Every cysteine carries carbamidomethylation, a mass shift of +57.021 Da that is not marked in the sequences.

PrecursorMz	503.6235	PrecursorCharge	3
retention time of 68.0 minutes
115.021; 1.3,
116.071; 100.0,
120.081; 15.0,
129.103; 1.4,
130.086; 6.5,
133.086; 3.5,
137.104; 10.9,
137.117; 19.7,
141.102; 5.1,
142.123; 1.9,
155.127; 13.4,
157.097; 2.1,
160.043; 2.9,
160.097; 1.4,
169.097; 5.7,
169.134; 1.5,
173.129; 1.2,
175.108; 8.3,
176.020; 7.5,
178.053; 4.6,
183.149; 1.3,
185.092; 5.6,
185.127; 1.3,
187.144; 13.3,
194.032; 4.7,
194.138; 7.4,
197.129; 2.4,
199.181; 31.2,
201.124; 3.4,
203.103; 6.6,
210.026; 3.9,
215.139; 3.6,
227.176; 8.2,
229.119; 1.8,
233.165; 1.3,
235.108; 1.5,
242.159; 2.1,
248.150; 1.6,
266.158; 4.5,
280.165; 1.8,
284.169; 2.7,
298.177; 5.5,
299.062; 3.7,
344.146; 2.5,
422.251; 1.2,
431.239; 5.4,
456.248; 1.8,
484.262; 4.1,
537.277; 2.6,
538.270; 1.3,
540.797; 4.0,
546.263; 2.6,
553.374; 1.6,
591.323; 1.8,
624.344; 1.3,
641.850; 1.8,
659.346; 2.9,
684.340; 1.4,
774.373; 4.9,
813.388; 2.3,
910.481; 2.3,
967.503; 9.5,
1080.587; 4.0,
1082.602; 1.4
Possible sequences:
* LLTTIGK(+8)DLDFEK(+8) (very high, 99%)
Modifications: a heavy SILAC label on K7 and a heavy SILAC label on K13
Elemental formula: C56[13C]12H113N11[15N]4O22
Calculated monoisotopic mass: 1507.8469 Da
Matched intensity: 36%
Backbone bonds with an ion: 11 of 12
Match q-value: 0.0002
Residues the ladder does not order: none
Annotated peaks:
115.021; 1.3 [n/a],
116.071; 100.0 [n/a],
120.081; 15.0 [imm F],
129.103; 1.4 [n/a],
130.086; 6.5 [n/a],
133.086; 3.5 [n/a],
137.104; 10.9 [n/a],
137.117; 19.7 [y1-H2O],
141.102; 5.1 [n/a],
142.123; 1.9 [n/a],
155.127; 13.4 [y1],
157.097; 2.1 [n/a],
160.043; 2.9 [n/a],
160.097; 1.4 [n/a],
169.097; 5.7 [n/a],
169.134; 1.5 [n/a],
173.129; 1.2 [n/a],
175.108; 8.3 [n/a],
176.020; 7.5 [n/a],
178.053; 4.6 [n/a],
183.149; 1.3 [n/a],
185.092; 5.6 [n/a],
185.127; 1.3 [n/a],
187.144; 13.3 [n/a],
194.032; 4.7 [n/a],
194.138; 7.4 [n/a],
197.129; 2.4 [n/a],
199.181; 31.2 [a2],
201.124; 3.4 [n/a],
203.103; 6.6 [n/a],
210.026; 3.9 [n/a],
215.139; 3.6 [n/a],
227.176; 8.2 [b2],
229.119; 1.8 [n/a],
233.165; 1.3 [n/a],
235.108; 1.5 [n/a],
242.159; 2.1 [n/a],
248.150; 1.6 [n/a],
266.158; 4.5 [y2-H2O],
280.165; 1.8 [n/a],
284.169; 2.7 [y2],
298.177; 5.5 [n/a],
299.062; 3.7 [n/a],
344.146; 2.5 [internal DLD],
422.251; 1.2 [n/a],
431.239; 5.4 [y3],
456.248; 1.8 [n/a],
484.262; 4.1 [y8(2+)],
537.277; 2.6 [n/a],
538.270; 1.3 [n/a],
540.797; 4.0 [y9(2+)],
546.263; 2.6 [y4],
553.374; 1.6 [n/a],
591.323; 1.8 [y10(2+)],
624.344; 1.3 [n/a],
641.850; 1.8 [y11(2+)],
659.346; 2.9 [y5],
684.340; 1.4 [n/a],
774.373; 4.9 [y6],
813.388; 2.3 [n/a],
910.481; 2.3 [y7],
967.503; 9.5 [y8],
1080.587; 4.0 [y9],
1082.602; 1.4 [n/a]

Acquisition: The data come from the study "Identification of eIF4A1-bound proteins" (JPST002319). The sample derives from Homo sapiens. The sample: strain: HEK293; material: cells; extract: streptavidin pulldown; silac mix: light naive cells vs heavy SBP-tagged eIF4A1-expressing cells. Proteins were subjected to digestion with trypsin. Note that the instrument was Q Exactive.